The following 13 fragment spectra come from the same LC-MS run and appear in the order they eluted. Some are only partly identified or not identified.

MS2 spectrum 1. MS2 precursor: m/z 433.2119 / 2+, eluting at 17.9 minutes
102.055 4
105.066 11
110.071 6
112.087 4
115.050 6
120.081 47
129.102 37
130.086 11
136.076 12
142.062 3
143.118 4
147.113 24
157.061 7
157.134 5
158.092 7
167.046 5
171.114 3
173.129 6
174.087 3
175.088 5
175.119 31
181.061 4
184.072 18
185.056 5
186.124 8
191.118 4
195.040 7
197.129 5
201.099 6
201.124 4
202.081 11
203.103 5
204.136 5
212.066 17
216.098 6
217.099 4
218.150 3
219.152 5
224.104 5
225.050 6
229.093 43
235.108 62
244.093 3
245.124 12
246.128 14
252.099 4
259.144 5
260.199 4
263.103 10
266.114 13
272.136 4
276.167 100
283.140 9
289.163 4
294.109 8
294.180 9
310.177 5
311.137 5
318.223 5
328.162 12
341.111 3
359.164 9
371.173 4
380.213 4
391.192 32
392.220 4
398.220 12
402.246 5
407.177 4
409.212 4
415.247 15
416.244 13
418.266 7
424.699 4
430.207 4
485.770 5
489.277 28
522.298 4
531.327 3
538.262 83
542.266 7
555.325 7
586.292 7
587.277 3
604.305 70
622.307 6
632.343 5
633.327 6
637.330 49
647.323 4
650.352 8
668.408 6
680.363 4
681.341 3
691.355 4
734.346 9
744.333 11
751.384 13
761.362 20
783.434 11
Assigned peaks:
m/z 112.087: immonium R-NH3
m/z 120.081: immonium F
m/z 158.092: y(1)-NH3
m/z 175.119: y(1)
m/z 201.099: a(2)
m/z 212.066: b(2)-NH3
m/z 229.093: b(2)
m/z 276.167: y(2)
m/z 311.137: b(3)-NH3
m/z 328.162: b(3)
m/z 391.192: y(3)
m/z 424.699: parent-NH3²⁺
m/z 538.262: y(4)
m/z 637.330: y(5)
m/z 734.346: y(6)-NH3
Top candidate: NNVFDTR
P(correct): 99%
Could also be: -

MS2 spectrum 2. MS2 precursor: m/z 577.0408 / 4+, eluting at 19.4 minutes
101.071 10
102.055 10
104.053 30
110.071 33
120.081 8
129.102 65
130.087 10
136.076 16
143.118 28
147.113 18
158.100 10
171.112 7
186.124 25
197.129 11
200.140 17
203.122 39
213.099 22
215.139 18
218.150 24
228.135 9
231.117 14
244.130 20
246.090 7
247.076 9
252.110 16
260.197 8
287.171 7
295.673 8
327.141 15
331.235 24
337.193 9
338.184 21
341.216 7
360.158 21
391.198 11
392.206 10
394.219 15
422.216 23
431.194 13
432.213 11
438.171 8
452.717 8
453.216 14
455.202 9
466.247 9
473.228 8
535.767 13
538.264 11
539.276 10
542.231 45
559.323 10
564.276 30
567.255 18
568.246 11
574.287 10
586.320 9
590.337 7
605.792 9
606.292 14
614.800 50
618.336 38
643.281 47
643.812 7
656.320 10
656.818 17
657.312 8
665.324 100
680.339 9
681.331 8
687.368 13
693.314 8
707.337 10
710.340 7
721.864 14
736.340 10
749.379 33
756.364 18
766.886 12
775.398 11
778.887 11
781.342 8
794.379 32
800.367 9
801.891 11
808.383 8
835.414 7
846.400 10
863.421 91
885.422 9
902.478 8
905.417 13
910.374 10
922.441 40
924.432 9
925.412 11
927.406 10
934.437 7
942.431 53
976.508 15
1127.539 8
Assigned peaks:
m/z 101.071: immonium Q
m/z 102.055: immonium E
m/z 104.053: immonium M
m/z 110.071: immonium H
m/z 143.118: a(2)
m/z 171.112: b(2)
m/z 186.124: internal-GK
m/z 197.129: internal-PV
m/z 200.140: internal-IN-CO
m/z 203.122: internal-VM-CO
m/z 213.099: y(2)
m/z 215.139: internal-IT
m/z 228.135: internal-IN
m/z 231.117: internal-VM
m/z 246.090: internal-MN
m/z 252.110: internal-NH
m/z 287.171: internal-TGK
m/z 327.141: y(3)
m/z 394.219: a(4)
m/z 422.216: b(4)
m/z 432.213: b(8)²⁺
m/z 438.171: y(4)-NH3
m/z 455.202: y(4)
m/z 535.767: y(10)²⁺
m/z 539.276: b(10)²⁺
m/z 542.231: y(5)
m/z 564.276: y(11)²⁺
m/z 590.337: a(6)
m/z 605.792: y(12)-H2O²⁺
m/z 606.292: y(12)-NH3²⁺
m/z 614.800: y(12)²⁺
m/z 618.336: b(6)
m/z 643.281: y(6)
m/z 656.320: y(13)-H2O²⁺
m/z 656.818: y(13)-NH3²⁺
m/z 665.324: y(13)²⁺
m/z 721.864: y(14)²⁺
m/z 749.379: b(7)
m/z 756.364: y(7)
m/z 766.886: b(15)-NH3²⁺
m/z 775.398: b(15)²⁺
m/z 778.887: y(15)²⁺
m/z 835.414: y(16)-H2O²⁺
m/z 846.400: b(8)-NH3
m/z 863.421: b(8)
m/z 885.422: y(8)
m/z 924.432: y(9)-H2O
m/z 925.412: y(9)-NH3
m/z 942.431: y(9)
m/z 976.508: b(9)
m/z 1127.539: y(11)
Top candidate: GINHPVMNITTGKGEITSQNHG
P(correct): 99%
Could also be: -

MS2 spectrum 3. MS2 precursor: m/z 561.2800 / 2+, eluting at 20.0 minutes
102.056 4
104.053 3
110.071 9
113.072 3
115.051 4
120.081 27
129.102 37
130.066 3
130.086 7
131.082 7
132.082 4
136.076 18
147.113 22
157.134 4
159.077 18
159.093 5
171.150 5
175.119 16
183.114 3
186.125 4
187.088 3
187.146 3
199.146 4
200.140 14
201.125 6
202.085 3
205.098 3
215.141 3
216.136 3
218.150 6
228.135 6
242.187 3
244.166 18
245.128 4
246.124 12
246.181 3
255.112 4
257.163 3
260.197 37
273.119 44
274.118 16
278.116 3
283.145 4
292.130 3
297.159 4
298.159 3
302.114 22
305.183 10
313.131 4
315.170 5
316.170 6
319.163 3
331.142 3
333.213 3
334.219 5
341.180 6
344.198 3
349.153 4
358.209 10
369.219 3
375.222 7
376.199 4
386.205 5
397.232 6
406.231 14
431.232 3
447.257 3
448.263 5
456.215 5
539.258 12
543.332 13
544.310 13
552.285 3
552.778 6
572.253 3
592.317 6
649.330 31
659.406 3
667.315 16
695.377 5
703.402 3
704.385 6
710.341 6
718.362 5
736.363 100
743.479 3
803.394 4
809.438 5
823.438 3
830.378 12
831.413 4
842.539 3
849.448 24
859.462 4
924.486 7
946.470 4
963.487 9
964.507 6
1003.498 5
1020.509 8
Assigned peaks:
m/z 129.102: y(1)-H2O
m/z 130.086: y(1)-NH3
m/z 131.082: a(2)
m/z 147.113: y(1)
m/z 159.077: b(2)
m/z 159.093: immonium W
m/z 200.140: y(2)-H2O
m/z 201.125: y(2)-NH3
m/z 218.150: y(2)
m/z 228.135: internal-NI
m/z 245.128: a(3)
m/z 255.112: b(3)-H2O
m/z 273.119: b(3)
m/z 305.183: y(3)
m/z 313.131: internal-SGW-H2O
m/z 331.142: internal-SGW
m/z 358.209: a(4)
m/z 386.205: b(4)
m/z 406.231: y(4)
m/z 649.330: y(6)
m/z 736.363: y(7)
m/z 849.448: y(8)
m/z 946.470: y(9)-NH3
m/z 963.487: y(9)
m/z 1020.509: y(10)
Top candidate: TGNISGWTSAK
P(correct): 90%
Could also be: -

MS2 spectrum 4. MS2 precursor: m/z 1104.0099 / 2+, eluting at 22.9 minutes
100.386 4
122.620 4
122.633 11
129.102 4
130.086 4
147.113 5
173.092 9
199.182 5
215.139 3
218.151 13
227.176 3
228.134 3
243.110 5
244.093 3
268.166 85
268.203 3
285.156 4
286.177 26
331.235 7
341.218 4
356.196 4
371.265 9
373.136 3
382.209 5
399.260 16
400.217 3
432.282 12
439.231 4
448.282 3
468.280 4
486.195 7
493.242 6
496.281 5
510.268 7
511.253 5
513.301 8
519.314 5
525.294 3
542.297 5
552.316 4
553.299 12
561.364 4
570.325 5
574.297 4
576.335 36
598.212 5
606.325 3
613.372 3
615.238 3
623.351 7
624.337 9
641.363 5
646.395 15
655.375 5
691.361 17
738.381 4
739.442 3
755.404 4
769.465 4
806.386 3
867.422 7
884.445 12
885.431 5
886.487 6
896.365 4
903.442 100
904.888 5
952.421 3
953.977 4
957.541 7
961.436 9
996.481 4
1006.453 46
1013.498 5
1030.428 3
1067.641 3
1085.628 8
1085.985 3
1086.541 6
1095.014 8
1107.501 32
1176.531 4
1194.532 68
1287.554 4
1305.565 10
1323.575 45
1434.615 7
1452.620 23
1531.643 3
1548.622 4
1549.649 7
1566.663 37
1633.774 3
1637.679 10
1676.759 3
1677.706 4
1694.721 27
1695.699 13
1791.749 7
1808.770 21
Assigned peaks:
m/z 129.102: y(1)-H2O
m/z 130.086: y(1)-NH3
m/z 147.113: y(1)
m/z 215.139: b(2)
m/z 218.151: y(2)
m/z 243.110: internal-NAG
m/z 268.166: internal-TLA-H2O
m/z 286.177: internal-TLA
m/z 331.235: y(3)
m/z 341.218: internal-IIN
m/z 356.196: internal-INAG
m/z 373.136: internal-NEE
m/z 432.282: y(4)
m/z 496.281: b(5)-NH3
m/z 513.301: b(5)
m/z 519.314: y(5)
m/z 552.316: b(6)-H2O
m/z 553.299: b(6)-NH3
m/z 570.325: b(6)
m/z 576.335: y(6)
m/z 691.361: y(7)
m/z 806.386: y(8)
m/z 885.431: y(9)-H2O
m/z 903.442: y(9)
m/z 1095.014: parent-H2O²⁺
m/z 1287.554: b(12)-NH3
m/z 1677.706: y(16)-NH3
m/z 1694.721: y(16)
Top candidate: TIINAGNEESTC[+71.0371]PDDGSTLAK
P(correct): 40%
Could also be: TIINGANEESTC[+71.0371]PDDGSTLAK - 35%
These differ by one swap of neighbours.

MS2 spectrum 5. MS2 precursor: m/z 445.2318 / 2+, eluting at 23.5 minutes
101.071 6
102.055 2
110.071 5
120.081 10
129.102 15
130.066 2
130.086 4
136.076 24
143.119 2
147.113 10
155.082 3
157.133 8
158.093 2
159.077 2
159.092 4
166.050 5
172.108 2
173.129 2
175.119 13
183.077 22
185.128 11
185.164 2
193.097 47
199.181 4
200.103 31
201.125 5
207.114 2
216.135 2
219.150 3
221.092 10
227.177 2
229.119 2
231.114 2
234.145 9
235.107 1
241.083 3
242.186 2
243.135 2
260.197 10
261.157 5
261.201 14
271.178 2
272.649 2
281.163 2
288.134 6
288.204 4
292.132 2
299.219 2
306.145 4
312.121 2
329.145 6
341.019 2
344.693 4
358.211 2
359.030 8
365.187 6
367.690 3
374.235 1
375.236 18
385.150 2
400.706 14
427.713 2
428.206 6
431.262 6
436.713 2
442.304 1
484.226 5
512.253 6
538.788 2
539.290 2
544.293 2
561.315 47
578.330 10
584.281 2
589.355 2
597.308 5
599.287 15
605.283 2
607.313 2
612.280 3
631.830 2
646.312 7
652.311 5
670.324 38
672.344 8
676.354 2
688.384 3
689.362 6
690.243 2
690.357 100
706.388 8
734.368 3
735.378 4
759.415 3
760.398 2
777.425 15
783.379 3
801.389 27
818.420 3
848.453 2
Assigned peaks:
m/z 101.071: immonium Q
m/z 102.055: immonium E
m/z 158.093: y(1)-NH3
m/z 159.092: immonium W
m/z 172.108: a(2)
m/z 173.129: internal-SL-CO
m/z 175.119: y(1)
m/z 183.077: b(2)-NH3
m/z 200.103: b(2)
m/z 201.125: internal-SL
m/z 271.178: y(2)-NH3
m/z 272.649: y(4)-NH3²⁺
m/z 281.163: y(4)²⁺
m/z 288.204: y(2)
m/z 312.121: b(3)-NH3
m/z 329.145: b(3)
m/z 358.211: y(3)-NH3
m/z 375.236: y(3)
m/z 400.706: y(6)-H2O²⁺
m/z 436.713: parent-NH3²⁺
m/z 544.293: y(4)-NH3
m/z 561.315: y(4)
m/z 672.344: y(5)-H2O
m/z 690.357: y(5)
m/z 801.389: y(6)-NH3
m/z 818.420: y(6)
Top candidate: AQEWSLR
P(correct): 99%
Could also be: -

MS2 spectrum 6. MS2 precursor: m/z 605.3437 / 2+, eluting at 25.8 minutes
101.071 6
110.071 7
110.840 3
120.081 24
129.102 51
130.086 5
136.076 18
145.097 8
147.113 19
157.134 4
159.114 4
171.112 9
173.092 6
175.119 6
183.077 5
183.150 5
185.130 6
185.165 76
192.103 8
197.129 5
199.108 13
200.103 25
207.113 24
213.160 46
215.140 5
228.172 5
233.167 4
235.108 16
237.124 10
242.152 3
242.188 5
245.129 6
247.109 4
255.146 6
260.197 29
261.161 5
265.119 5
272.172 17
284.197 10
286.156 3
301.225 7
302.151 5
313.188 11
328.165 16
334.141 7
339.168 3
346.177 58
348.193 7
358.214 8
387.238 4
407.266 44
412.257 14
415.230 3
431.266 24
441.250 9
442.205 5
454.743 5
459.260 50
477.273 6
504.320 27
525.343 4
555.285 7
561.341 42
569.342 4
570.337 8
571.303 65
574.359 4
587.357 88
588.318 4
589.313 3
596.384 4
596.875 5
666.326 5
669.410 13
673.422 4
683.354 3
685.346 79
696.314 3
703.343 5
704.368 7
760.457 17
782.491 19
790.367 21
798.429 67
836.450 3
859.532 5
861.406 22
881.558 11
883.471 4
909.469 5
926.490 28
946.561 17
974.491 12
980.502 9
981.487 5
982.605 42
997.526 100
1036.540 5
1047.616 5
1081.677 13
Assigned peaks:
m/z 101.071: immonium Q
m/z 175.119: y(1)
m/z 185.165: a(2)
m/z 213.160: b(2)
m/z 255.146: y(2)-NH3
m/z 272.172: y(2)
m/z 284.197: b(3)
m/z 286.156: y(5)²⁺
m/z 313.188: internal-IAQ
m/z 412.257: b(4)
m/z 525.343: b(5)
m/z 571.303: y(5)
m/z 685.346: y(6)
m/z 798.429: y(7)
m/z 909.469: y(8)-NH3
m/z 926.490: y(8)
m/z 980.502: y(9)-NH3
m/z 997.526: y(9)
Top candidate: VIAQINPCVPR
P(correct): 90%
Could also be: -

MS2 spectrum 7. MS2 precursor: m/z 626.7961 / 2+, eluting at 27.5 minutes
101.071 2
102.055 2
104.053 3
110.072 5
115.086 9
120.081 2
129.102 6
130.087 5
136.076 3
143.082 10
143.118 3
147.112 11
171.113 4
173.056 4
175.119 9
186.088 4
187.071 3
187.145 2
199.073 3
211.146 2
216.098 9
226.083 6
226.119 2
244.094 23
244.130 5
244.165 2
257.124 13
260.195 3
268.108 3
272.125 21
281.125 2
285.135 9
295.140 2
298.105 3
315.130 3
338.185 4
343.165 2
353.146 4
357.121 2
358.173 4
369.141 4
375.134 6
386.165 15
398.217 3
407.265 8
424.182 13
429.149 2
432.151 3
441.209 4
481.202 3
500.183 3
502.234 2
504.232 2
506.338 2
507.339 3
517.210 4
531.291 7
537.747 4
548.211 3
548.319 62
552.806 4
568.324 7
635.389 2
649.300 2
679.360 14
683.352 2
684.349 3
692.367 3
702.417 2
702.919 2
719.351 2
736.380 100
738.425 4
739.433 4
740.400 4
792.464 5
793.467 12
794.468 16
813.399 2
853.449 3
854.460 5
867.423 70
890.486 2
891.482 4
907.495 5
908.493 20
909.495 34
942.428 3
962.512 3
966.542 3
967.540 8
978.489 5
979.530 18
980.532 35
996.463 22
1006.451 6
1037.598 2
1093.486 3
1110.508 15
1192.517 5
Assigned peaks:
m/z 102.055: immonium E
m/z 104.053: immonium M
m/z 115.086: a(2)
m/z 136.076: immonium Y
m/z 143.082: b(2)
m/z 175.119: y(1)
m/z 186.088: internal-AN
m/z 211.146: internal-PL
m/z 216.098: internal-NE-CO
m/z 226.083: internal-NE-H2O
m/z 244.094: internal-NE
m/z 257.124: b(3)
m/z 315.130: internal-ANE
m/z 338.185: y(2)
m/z 357.121: internal-NEM-H2O
m/z 358.173: a(4)
m/z 369.141: b(4)-NH3
m/z 375.134: internal-NEM
m/z 386.165: b(4)
m/z 500.183: b(5)-NH3
m/z 517.210: b(5)
m/z 531.291: y(4)-NH3
m/z 548.319: y(4)
m/z 679.360: y(5)
m/z 719.351: y(6)-NH3
m/z 736.380: y(6)
m/z 867.423: y(7)
m/z 996.463: y(8)
m/z 1093.486: y(9)-NH3
m/z 1110.508: y(9)
Top candidate: AANEMGMPLYR
P(correct): 99%
Could also be: -

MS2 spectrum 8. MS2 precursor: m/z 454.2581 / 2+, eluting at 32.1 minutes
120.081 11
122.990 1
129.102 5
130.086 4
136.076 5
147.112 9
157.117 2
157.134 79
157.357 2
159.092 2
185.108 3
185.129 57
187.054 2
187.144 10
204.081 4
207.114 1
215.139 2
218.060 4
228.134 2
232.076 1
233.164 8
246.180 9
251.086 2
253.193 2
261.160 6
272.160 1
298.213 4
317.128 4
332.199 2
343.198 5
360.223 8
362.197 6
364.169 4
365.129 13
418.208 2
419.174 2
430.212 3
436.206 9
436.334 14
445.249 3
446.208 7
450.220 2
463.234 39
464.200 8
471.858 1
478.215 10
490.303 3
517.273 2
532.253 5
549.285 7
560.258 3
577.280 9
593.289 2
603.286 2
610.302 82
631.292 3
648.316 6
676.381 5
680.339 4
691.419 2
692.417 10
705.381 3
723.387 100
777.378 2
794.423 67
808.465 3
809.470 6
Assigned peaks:
m/z 120.081: immonium F
m/z 129.102: y(1)-H2O
m/z 130.086: y(1)-NH3
m/z 147.112: y(1)
m/z 157.134: a(2)
m/z 185.129: b(2)
m/z 218.060: internal-CN
m/z 233.164: internal-LF-CO
m/z 246.180: y(2)
m/z 251.086: internal-FC
m/z 261.160: internal-LF
m/z 298.213: b(3)
m/z 317.128: internal-CNV
m/z 332.199: internal-ALF
m/z 343.198: y(3)-NH3
m/z 360.223: y(3)
m/z 362.197: y(6)²⁺
m/z 364.169: internal-LFC
m/z 365.129: internal-FCN
m/z 445.249: parent-H2O²⁺
m/z 446.208: y(4)-NH3
m/z 463.234: y(4)
m/z 464.200: internal-FCNV
m/z 478.215: internal-LFCN
m/z 610.302: y(5)
m/z 723.387: y(6)
m/z 794.423: y(7)
Top candidate: LALFCNVK
P(correct): 90%
Could also be: -

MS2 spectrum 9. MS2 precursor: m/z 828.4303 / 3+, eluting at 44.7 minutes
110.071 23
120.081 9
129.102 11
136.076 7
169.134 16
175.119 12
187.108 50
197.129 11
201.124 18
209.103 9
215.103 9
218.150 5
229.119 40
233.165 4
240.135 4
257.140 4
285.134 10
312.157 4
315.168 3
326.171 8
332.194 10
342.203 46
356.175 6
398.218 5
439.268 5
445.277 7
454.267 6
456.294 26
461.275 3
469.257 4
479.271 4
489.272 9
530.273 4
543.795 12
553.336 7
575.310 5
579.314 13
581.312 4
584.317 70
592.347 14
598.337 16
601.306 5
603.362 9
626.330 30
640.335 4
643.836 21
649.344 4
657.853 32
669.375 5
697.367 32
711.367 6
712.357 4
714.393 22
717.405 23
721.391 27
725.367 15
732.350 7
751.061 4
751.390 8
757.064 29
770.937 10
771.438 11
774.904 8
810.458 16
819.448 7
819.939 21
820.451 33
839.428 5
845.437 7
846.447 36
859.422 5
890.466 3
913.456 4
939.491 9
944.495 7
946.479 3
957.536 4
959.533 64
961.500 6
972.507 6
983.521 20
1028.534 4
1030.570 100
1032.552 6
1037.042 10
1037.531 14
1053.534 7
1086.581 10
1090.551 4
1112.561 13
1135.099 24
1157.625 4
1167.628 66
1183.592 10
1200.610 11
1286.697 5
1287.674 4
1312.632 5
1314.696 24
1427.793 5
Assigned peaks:
m/z 120.081: immonium F
m/z 129.102: y(1)-H2O
m/z 136.076: immonium Y
m/z 187.108: a(2)
m/z 201.124: y(2)-NH3
m/z 215.103: b(2)
m/z 218.150: y(2)
m/z 312.157: b(3)
m/z 315.168: y(3)-NH3
m/z 326.171: b(6)-NH3²⁺
m/z 332.194: y(3)
m/z 439.268: b(8)-H2O²⁺
m/z 445.277: y(4)
m/z 454.267: internal-PVEK
m/z 489.272: internal-VEFL
m/z 553.336: internal-PVEKV
m/z 575.310: y(5)-NH3
m/z 592.347: y(5)
m/z 721.391: y(6)
m/z 757.064: y(19)³⁺
m/z 820.451: y(7)
m/z 946.479: b(16)²⁺
m/z 972.507: y(16)²⁺
m/z 983.521: y(8)
m/z 1028.534: y(17)-NH3²⁺
m/z 1037.042: y(17)²⁺
m/z 1086.581: y(18)²⁺
m/z 1112.561: y(9)
m/z 1135.099: y(19)²⁺
m/z 1183.592: y(10)
m/z 1312.632: y(11)
Top candidate: N[Deamidated]VPVEKVKEFEAEYVEFLNAK
P(correct): 95%
Could also be: -

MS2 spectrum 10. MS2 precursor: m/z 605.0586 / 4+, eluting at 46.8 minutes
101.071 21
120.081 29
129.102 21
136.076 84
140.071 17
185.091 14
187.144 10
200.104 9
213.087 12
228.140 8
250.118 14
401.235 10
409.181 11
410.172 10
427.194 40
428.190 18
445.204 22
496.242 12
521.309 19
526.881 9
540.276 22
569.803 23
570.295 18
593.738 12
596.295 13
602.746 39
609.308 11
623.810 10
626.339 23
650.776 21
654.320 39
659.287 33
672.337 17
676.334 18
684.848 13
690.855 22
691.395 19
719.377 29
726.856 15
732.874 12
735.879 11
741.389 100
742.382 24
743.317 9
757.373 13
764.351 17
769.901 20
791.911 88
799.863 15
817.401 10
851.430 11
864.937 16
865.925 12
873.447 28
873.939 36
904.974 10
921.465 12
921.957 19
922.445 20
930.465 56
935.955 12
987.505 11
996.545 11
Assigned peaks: no assignments
Top candidate: unassigned

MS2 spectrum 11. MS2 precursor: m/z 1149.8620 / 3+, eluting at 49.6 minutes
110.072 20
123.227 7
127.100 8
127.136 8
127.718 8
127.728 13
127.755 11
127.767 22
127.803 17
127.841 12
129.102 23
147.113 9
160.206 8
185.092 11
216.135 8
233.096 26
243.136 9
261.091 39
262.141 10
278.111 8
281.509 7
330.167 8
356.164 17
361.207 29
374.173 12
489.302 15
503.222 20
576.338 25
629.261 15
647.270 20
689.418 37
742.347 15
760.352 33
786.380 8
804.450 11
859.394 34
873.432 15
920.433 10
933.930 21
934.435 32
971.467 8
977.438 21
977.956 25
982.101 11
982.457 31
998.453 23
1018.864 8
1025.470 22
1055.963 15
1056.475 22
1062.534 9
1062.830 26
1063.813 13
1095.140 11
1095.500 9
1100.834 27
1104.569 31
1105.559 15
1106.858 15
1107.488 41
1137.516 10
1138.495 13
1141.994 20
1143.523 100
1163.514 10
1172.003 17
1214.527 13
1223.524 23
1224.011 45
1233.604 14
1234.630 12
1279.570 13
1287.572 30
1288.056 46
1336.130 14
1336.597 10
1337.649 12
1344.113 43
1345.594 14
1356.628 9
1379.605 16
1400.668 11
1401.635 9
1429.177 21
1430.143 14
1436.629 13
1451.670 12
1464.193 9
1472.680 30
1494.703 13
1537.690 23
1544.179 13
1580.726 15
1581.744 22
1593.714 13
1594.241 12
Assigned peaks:
m/z 110.072: immonium H
m/z 129.102: y(1)-H2O
m/z 147.113: y(1)
m/z 216.135: internal-SK
m/z 233.096: a(2)
m/z 243.136: internal-LE
m/z 261.091: b(2)
m/z 262.141: y(2)
m/z 330.167: internal-LES
m/z 356.164: b(3)-H2O
m/z 361.207: y(3)
m/z 374.173: b(3)
m/z 489.302: y(4)
m/z 503.222: b(4)
m/z 576.338: y(5)
m/z 629.261: b(6)-H2O
m/z 647.270: b(6)
m/z 689.418: y(6)
m/z 742.347: b(7)-H2O
m/z 760.352: b(7)
m/z 804.450: y(7)
m/z 859.394: y(15)²⁺
m/z 873.432: b(8)
m/z 933.930: b(16)²⁺
m/z 934.435: b(16)²⁺+i
m/z 977.438: b(17)²⁺
m/z 998.453: y(17)²⁺
m/z 1055.963: y(18)²⁺
m/z 1062.830: y(28)³⁺
m/z 1104.569: y(10)
m/z 1107.488: b(19)²⁺
m/z 1141.994: y(20)²⁺
m/z 1143.523: parent-H2O³⁺
m/z 1172.003: b(20)²⁺
m/z 1214.527: y(21)-H2O²⁺
m/z 1223.524: y(21)²⁺
m/z 1233.604: y(11)
m/z 1287.572: y(22)²⁺
m/z 1344.113: y(23)²⁺
m/z 1400.668: y(24)²⁺
m/z 1429.177: y(25)²⁺
m/z 1451.670: b(13)
m/z 1472.680: y(26)²⁺
m/z 1580.726: y(14)
Top candidate: EMLESGIIKYGDDFMHSMEEGGWDLSKVDK isolated at M+1
P(correct): 99%
Could also be: -

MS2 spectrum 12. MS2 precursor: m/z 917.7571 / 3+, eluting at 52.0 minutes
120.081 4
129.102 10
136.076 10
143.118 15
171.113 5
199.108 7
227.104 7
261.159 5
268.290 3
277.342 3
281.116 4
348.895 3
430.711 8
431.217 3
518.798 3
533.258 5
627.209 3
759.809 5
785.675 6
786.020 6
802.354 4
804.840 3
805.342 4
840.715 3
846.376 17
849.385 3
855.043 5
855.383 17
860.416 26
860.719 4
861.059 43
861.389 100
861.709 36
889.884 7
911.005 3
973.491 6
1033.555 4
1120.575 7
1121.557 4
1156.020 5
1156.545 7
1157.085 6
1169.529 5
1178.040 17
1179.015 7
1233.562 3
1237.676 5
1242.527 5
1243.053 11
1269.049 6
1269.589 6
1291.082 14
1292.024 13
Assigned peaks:
m/z 120.081: immonium F
m/z 136.076: immonium Y
m/z 143.118: a(2)
m/z 171.113: b(2)
m/z 430.711: y(7)²⁺
m/z 533.258: y(4)
m/z 860.416: y(7)
m/z 861.059: y(22)³⁺
m/z 861.389: y(22)³⁺+i
m/z 973.491: y(8)
m/z 1120.575: y(9)
m/z 1169.529: y(20)-NH3²⁺
m/z 1178.040: y(20)²⁺
m/z 1233.562: y(21)-H2O²⁺
m/z 1242.527: y(21)²⁺
m/z 1291.082: y(22)²⁺
Top candidate: AVPEGGEENYSFLSIFLPTEEQTR with a calcium ion in place of two protons (+37.947 Da) (unlocalised)
P(correct): 40%
Could also be: -

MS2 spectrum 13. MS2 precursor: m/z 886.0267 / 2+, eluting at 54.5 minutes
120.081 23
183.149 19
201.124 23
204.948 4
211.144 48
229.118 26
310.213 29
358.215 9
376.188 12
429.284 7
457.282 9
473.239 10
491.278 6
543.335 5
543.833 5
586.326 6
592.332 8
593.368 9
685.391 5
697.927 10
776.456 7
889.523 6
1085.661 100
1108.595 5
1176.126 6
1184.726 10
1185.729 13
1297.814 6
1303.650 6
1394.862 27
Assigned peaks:
m/z 120.081: immonium F
m/z 183.149: internal-PI-CO
m/z 201.124: a(2)
m/z 211.144: internal-PI
m/z 229.118: b(2)
m/z 310.213: internal-PIV
m/z 358.215: internal-IFP
m/z 376.188: b(3)
m/z 457.282: internal-FPIV
m/z 473.239: b(4)
m/z 491.278: y(5)
m/z 543.335: y(11)²⁺
m/z 543.833: y(11)²⁺+i
m/z 586.326: b(5)
m/z 592.332: y(6)
m/z 685.391: b(6)
m/z 697.927: y(14)²⁺
m/z 776.456: y(8)
m/z 889.523: y(9)
m/z 1085.661: y(11)
m/z 1184.726: y(12)
m/z 1185.729: y(12)+i
m/z 1297.814: y(13)
m/z 1394.862: y(14)
Top candidate: DIFPIVPVIALTATATK isolated at M+1
P(correct): 99%
Could also be: -

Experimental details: Organisms in this study: Cellulophaga lytica and Pseudosulfitobacter pseudonitzschiae. Sample conditions: material: cells from agar colonies; medium: RMAR agar (1.2% agar). Cleavage enzyme: trypsin. Acquired on Orbitrap Exploris 480 with HCD.